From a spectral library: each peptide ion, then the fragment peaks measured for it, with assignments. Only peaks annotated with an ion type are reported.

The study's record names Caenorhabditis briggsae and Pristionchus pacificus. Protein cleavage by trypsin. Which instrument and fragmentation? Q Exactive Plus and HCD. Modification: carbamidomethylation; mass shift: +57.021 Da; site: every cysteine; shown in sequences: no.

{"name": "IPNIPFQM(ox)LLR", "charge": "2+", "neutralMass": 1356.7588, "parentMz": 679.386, "mass_to_charge": [920.50,325.19,212.10,622.84,856.51,410.28,438.27,460.76,211.14,1147.63,183.15,120.08,200.14,175.12,590.85,297.19,1033.58,647.39,517.30,670.88,228.13,823.45,759.45,227.18,307.18,548.32,288.20,614.33,428.76,199.18], "h": [999,764,526,433,334,300,253,156,132,129,127,113,105,94,82,73,72,69,45,44,41,37,28,27,25,23,19,19,18,17], "label": ["y7","b3","internal PN","y10^2","y7-CH4SO","a4","b4","y7^2","b2","y9","a2","imm. F","internal NI-CO","y1","y10-CH4SO^2","a3","y8","precursor-CH4SO^2","y8^2","precursor-NH3^2","internal NI","y6","y6-CH4SO","internal LL","b3-H2O","y4","y2","y10-NH3^2","y7-CH4SO^2","internal LL-CO"]}
Conf.: 99%